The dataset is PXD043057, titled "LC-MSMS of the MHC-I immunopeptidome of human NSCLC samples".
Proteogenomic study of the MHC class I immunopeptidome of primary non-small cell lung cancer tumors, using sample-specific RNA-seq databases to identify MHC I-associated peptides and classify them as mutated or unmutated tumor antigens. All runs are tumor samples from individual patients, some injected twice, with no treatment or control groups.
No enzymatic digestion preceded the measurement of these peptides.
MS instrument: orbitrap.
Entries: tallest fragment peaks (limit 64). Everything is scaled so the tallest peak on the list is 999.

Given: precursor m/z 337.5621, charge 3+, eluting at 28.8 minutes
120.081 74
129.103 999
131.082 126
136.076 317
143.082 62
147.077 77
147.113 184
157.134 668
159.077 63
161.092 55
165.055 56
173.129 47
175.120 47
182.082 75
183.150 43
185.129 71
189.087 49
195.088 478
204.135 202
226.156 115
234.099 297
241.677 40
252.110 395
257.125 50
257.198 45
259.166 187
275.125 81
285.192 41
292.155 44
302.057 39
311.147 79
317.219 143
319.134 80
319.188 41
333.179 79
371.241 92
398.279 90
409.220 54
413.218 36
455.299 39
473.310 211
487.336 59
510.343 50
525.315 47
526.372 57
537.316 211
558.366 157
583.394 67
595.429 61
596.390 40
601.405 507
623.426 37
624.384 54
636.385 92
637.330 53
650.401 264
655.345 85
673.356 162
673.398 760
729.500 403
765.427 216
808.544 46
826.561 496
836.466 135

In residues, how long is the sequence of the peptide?
Peptide length = 10 residues.

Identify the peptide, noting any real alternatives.
ALPKKGVLGK, firm

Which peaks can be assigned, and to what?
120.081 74 ?
129.103 999 y1-H2O+
131.082 126 ?
136.076 317 ?
143.082 62 ?
147.077 77 ?
147.113 184 y1+
157.134 668 a2+
159.077 63 ?
161.092 55 ?
165.055 56 ?
173.129 47 ?
175.120 47 ?
182.082 75 ?
183.150 43 ?
185.129 71 b2+
189.087 49 ?
195.088 478 ?
204.135 202 y2+
226.156 115 ?
234.099 297 ?
241.677 40 ?
252.110 395 ?
257.125 50 ?
257.198 45 ?
259.166 187 ?
275.125 81 ?
285.192 41 int KGV
292.155 44 ?
302.057 39 ?
311.147 79 ?
317.219 143 y3+
319.134 80 ?
319.188 41 ?
333.179 79 ?
371.241 92 ?
398.279 90 y4-H2O+
409.220 54 ?
413.218 36 ?
455.299 39 ?
473.310 211 y5+
487.336 59 ?
510.343 50 int PKKGV
525.315 47 ?
526.372 57 ?
537.316 211 ?
558.366 157 ?
583.394 67 ?
595.429 61 ?
596.390 40 ?
601.405 507 y6+
623.426 37 int PKKGVL
624.384 54 ?
636.385 92 ?
637.330 53 ?
650.401 264 ?
655.345 85 ?
673.356 162 ?
673.398 760 ?
729.500 403 y7+
765.427 216 ?
808.544 46 ?
826.561 496 y8+
836.466 135 ?

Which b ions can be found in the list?
b2.

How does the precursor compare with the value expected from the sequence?
The m/z should be 337.5622 in theory, so the error is -0.3 ppm.

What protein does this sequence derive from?
Myb-binding protein 1A (MYBBP1A, Q9BQG0), residues 1280 to 1289.

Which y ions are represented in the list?
y1, y2, y3, y5, y6, y7 and y8.